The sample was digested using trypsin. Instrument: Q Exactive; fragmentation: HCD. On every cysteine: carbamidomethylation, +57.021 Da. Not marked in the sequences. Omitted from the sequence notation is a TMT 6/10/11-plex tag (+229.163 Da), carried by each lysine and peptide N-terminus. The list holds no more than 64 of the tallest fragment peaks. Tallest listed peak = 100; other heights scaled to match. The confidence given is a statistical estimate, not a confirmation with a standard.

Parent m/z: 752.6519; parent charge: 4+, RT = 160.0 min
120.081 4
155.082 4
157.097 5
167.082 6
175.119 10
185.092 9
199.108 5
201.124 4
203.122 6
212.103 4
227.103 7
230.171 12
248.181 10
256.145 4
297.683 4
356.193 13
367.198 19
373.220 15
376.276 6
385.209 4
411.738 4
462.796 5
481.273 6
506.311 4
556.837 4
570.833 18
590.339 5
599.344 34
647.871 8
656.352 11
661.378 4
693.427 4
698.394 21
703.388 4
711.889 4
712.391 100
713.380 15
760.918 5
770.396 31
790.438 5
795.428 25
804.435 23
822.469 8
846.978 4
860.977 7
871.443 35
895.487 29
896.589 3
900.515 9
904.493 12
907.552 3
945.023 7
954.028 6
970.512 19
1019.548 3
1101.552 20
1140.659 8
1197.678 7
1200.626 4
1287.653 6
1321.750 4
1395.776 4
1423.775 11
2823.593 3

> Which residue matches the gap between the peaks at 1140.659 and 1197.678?
The spacing comes out at 57.019. That corresponds to glycine (G), residue mass 57.021.

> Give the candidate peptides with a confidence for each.
1. RLTGPGLSEGPEPSISVMVTGGPWPTR | firm, 99%

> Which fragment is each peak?
ion	m/z
int. GP	155.082
int. PS-28	157.097
int. PS-18	167.082
y1	175.119
int. PS	185.092
int. PT	199.108
int. LS	201.124
int. GPG	212.103
int. PE	227.103
intact tag	230.171
y3-17	356.193
y3	373.220
int. PSIS	385.209
b7^2	462.796
b8^2	506.311
b9^2	570.833
b10-18^2	590.339
b10^2	599.344
b11^2	647.871
y5	656.352
b12-18^2	703.388
b12^2	712.391
y6	713.380
b13^2	760.918
y7	770.396
b14-18^2	795.428
b14^2	804.435
b15^2	860.977
y8	871.443
b16-18^2	895.487
b16^2	904.493
b7-17	907.552
b17-18^2	945.023
b17^2	954.028
y9	970.512
b18^2	1019.548
y10	1101.552
b9	1140.659
b10	1197.678
y11	1200.626
y12	1287.653
a12	1395.776
b12	1423.775

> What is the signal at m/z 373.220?
The ion y3 accounts for m/z 373.220: the last 3 residues (PTR), charge 1+.

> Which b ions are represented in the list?
b7, b8, b9, b10, b11, b12, b13, b14, b15, b16, b17 and b18.

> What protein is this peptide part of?
Marginal zone B- and B1-cell-specific protein (MZB1, Q8WU39), residues 112 to 138.

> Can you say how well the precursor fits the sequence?
By calculation the m/z is 752.6523, which means an error of -0.5 ppm.